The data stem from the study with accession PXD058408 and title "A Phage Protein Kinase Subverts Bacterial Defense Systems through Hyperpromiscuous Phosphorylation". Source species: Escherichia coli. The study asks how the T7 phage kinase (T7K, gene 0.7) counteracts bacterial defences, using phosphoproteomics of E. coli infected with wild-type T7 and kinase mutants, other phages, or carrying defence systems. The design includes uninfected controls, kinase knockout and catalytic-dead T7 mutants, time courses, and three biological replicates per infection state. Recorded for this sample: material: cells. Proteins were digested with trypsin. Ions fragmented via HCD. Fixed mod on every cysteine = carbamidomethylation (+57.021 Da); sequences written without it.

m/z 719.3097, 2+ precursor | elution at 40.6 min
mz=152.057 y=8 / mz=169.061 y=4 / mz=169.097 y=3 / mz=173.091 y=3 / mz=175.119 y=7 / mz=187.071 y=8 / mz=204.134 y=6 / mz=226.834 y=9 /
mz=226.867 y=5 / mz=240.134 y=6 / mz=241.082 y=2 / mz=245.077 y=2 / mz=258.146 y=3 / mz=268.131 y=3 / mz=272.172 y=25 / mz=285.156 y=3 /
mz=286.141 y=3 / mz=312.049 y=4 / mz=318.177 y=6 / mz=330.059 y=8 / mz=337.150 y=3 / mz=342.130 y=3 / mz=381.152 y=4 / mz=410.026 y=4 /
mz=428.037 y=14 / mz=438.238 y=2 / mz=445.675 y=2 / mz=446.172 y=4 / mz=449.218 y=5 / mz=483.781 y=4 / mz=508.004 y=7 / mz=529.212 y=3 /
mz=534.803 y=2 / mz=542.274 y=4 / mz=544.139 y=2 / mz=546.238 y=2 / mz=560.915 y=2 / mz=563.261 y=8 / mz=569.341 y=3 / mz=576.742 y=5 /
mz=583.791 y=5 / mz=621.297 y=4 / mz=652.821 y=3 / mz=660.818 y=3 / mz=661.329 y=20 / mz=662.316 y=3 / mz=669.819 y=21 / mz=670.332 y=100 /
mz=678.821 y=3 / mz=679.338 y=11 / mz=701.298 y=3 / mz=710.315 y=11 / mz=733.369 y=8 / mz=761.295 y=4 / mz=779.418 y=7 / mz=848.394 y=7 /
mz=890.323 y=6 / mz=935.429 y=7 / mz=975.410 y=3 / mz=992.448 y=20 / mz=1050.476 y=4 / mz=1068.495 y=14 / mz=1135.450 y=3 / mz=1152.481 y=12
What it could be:
1. EGVCGSDGLNMNGK - 99%
Molecular formula: C55H92N18O23S2
Precursor mass error: +1.7 ppm
Matched intensity: 24%
From protein: Succinate dehydrogenase iron-sulfur subunit (sdhB, P07014)
Protein positions: 57-70
Organism: Escherichia coli
Neutral mass: 1436.605 Da
Residues the ladder does not order: E1-G2, G8-L9, G13-K14
Annotation:
mz=152.057 y=8 assignment=unassigned / mz=169.061 y=4 assignment=b2-H2O / mz=169.097 y=3 assignment=unassigned / mz=173.091 y=3 assignment=unassigned / mz=175.119 y=7 assignment=unassigned / mz=187.071 y=8 assignment=b2 / mz=204.134 y=6 assignment=y2 / mz=226.834 y=9 assignment=unassigned /
mz=226.867 y=5 assignment=unassigned / mz=240.134 y=6 assignment=unassigned / mz=241.082 y=2 assignment=unassigned / mz=245.077 y=2 assignment=unassigned / mz=258.146 y=3 assignment=a3 / mz=268.131 y=3 assignment=b3-H2O / mz=272.172 y=25 assignment=unassigned / mz=285.156 y=3 assignment=int GLN /
mz=286.141 y=3 assignment=b3 / mz=312.049 y=4 assignment=unassigned / mz=318.177 y=6 assignment=y3 / mz=330.059 y=8 assignment=unassigned / mz=337.150 y=3 assignment=unassigned / mz=342.130 y=3 assignment=unassigned / mz=381.152 y=4 assignment=unassigned / mz=410.026 y=4 assignment=unassigned /
mz=428.037 y=14 assignment=unassigned / mz=438.238 y=2 assignment=unassigned / mz=445.675 y=2 assignment=unassigned / mz=446.172 y=4 assignment=b4 / mz=449.218 y=5 assignment=y4 / mz=483.781 y=4 assignment=unassigned / mz=508.004 y=7 assignment=unassigned / mz=529.212 y=3 assignment=unassigned /
mz=534.803 y=2 assignment=unassigned / mz=542.274 y=4 assignment=unassigned / mz=544.139 y=2 assignment=unassigned / mz=546.238 y=2 assignment=y5-NH3 / mz=560.915 y=2 assignment=unassigned / mz=563.261 y=8 assignment=y5 / mz=569.341 y=3 assignment=unassigned / mz=576.742 y=5 assignment=y11++ /
mz=583.791 y=5 assignment=unassigned / mz=621.297 y=4 assignment=unassigned / mz=652.821 y=3 assignment=unassigned / mz=660.818 y=3 assignment=unassigned / mz=661.329 y=20 assignment=unassigned / mz=662.316 y=3 assignment=unassigned / mz=669.819 y=21 assignment=unassigned / mz=670.332 y=100 assignment=unassigned /
mz=678.821 y=3 assignment=unassigned / mz=679.338 y=11 assignment=unassigned / mz=701.298 y=3 assignment=unassigned / mz=710.315 y=11 assignment=unassigned / mz=733.369 y=8 assignment=y7 / mz=761.295 y=4 assignment=unassigned / mz=779.418 y=7 assignment=unassigned / mz=848.394 y=7 assignment=y8 /
mz=890.323 y=6 assignment=unassigned / mz=935.429 y=7 assignment=y9 / mz=975.410 y=3 assignment=unassigned / mz=992.448 y=20 assignment=y10 / mz=1050.476 y=4 assignment=unassigned / mz=1068.495 y=14 assignment=unassigned / mz=1135.450 y=3 assignment=y11-NH3 / mz=1152.481 y=12 assignment=y11